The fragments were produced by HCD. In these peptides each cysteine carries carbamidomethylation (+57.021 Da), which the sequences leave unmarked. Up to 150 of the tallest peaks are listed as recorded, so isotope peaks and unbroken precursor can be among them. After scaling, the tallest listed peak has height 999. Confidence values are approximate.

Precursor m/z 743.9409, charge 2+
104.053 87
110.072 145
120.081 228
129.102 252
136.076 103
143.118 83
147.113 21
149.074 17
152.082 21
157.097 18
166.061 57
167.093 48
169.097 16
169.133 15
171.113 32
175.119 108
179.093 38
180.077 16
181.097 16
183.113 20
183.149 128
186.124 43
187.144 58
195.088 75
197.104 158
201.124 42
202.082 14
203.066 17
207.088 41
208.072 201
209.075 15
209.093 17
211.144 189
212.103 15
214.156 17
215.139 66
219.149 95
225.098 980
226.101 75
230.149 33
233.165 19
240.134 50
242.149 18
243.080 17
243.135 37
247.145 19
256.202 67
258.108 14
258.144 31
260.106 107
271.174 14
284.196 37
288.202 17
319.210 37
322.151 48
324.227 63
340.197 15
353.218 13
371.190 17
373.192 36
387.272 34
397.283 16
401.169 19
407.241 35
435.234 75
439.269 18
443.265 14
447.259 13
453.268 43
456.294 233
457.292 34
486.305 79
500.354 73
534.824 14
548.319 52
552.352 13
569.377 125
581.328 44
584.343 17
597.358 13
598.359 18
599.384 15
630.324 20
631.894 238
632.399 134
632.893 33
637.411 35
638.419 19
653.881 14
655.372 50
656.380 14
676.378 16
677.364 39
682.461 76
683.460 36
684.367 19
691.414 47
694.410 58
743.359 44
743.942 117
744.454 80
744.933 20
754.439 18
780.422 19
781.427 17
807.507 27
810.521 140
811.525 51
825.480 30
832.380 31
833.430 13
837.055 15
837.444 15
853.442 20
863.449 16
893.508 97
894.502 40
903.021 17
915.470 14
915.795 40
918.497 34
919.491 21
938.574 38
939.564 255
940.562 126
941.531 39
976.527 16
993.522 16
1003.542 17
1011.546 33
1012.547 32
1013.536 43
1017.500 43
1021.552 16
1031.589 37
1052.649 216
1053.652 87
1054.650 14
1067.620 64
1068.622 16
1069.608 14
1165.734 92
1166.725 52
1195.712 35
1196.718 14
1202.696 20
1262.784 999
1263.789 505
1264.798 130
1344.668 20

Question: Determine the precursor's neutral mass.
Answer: Result 1485.867 Da; calc: (m/z − 1.00728) × 2.

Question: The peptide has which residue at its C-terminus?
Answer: Arginine, symbol R.

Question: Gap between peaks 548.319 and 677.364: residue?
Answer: Difference 129.045, in line with glutamate (E) (residue mass 129.043).

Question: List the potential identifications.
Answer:
- SHPLLEQLLPALR	firm

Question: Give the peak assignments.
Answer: 1262.784 is y11+; 225.098 is b2+; 1263.789 is y11+ 13C; 939.564 is y8+; 631.894 is y11++; 456.294 is y4+; 1052.649 is y9+; 211.144 is PL internal; 197.104 is a2+; 110.072 is immonium H; 810.521 is y7+; 632.399 is y11++ 13C; 1264.798 is y11+ 13C2; 183.149 is PL-CO internal; 940.562 is y8+ 13C; 569.377 is y5+; 743.942 is p++; 175.119 is y1+; 1165.734 is y10+; 1053.652 is y9+ 13C; 682.461 is y6+; 226.101 is b2+ 13C; 435.234 is b4+; 215.139 is LE-CO internal; 324.227 is PLL internal; 694.410 is PLLEQL internal; 548.319 is b5+; 811.525 is y7+ 13C; 322.151 is b3+; 691.414 is y12-H2O++; 581.328 is PLLEQ internal; 453.268 is PLLE internal; 207.088 is b2-H2O+; 677.364 is b6+; 243.135 is LE internal; 1031.589 is b9+; 683.460 is y6+ 13C; 407.241 is a4+; 918.497 is b8+; 439.269 is y4-NH3+; 242.149 is QL internal; 214.156 is QL-CO internal; 288.202 is y2+; 371.190 is LEQ internal; 169.097 is PA internal; 258.108 is EQ internal; 271.174 is y2-NH3+; 1054.650 is y9+ 13C2; 552.352 is y5-NH3+

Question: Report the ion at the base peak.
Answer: The peak at m/z 1262.784 is y11+: the last 11 residues (PLLEQLLPALR), charge 1+.

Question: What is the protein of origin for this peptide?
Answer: Condensin-2 complex subunit G2 (NCAPG2, Q86XI2), residues 453 to 465.

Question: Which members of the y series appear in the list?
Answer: y1, y2, y4, y5, y6, y7, y8, y9, y10 and y11.